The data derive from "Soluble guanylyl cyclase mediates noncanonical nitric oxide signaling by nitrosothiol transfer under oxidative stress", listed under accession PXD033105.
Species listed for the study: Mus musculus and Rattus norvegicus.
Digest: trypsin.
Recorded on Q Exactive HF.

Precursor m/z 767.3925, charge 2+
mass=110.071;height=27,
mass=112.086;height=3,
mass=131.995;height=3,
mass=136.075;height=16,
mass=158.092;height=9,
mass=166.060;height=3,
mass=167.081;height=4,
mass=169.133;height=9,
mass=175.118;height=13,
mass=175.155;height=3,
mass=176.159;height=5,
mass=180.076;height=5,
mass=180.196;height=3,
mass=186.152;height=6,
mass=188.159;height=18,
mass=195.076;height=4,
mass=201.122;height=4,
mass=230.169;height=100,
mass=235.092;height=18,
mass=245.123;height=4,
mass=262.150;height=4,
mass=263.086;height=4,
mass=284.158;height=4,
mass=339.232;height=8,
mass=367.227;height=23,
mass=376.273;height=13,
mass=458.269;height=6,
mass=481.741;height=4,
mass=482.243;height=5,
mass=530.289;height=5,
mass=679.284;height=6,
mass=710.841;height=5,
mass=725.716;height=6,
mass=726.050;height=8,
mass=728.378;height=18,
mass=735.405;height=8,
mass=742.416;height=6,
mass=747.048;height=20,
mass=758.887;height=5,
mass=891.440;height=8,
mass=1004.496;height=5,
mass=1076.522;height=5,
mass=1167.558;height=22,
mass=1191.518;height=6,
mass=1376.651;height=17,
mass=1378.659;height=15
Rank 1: (tmt)-HYC(mmts)IVANPVSR - 0.99
Formula: C64[13C]4H109N18[15N]O17S2
Error: -5.9 ppm
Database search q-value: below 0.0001
Annotated peaks:
mz,ion
110.07,H immonium
112.09,R-NH3 immonium
136.08,Y immonium
158.09,y_1-NH3
175.12,y_1
230.17,tag ion
245.12,y_2-NH3
262.15,y_2
284.16,int PVS
339.23,a_1
367.23,b_1
458.27,y_4
481.74,b_6 2+
482.24,b_6 2+ 13C
530.29,b_2
679.28,b_3
742.42,y_7
891.44,b_5
1004.50,y_9
1076.52,b_7
1167.56,y_10